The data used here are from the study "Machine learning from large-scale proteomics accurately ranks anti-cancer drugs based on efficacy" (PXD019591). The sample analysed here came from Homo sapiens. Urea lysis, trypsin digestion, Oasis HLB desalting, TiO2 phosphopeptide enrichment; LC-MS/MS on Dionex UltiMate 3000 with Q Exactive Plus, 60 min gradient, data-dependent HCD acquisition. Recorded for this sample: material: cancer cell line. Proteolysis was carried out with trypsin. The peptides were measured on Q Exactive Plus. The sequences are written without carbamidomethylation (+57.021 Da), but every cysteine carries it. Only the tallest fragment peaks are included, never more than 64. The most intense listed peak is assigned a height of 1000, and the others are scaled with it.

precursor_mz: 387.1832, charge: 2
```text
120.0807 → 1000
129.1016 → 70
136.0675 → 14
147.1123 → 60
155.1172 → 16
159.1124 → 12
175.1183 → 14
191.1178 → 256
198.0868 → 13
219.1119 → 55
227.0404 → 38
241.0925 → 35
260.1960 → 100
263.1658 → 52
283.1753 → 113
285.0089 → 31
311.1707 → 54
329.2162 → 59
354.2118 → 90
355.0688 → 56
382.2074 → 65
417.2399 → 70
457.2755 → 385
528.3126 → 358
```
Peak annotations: {"147.1123": "y1 +K", "260.1960": "y2 +I", "219.1119": "b2 +FA", "129.1016": "y1-H2O", "329.2162": "y3-H3PO4", "457.2755": "y5-H3PO4", "528.3126": "y6-H3PO4", "191.1178": "a2", "120.0807": "Imm-F"}
Candidates, best first:
- FAGAS[+79.9663]IK | 0.99
Modifications: phosphorylation on S5
Formula: C32H53N8O12P
Monoisotopic mass: 772.3521 Da
Mass error: -0.3 ppm
Explained intensity: 78%
Bonds covered: 3 of 6
Precursor neutral mass: 772.352 Da
Order not shown by the fragments: F1-A2, G3-S5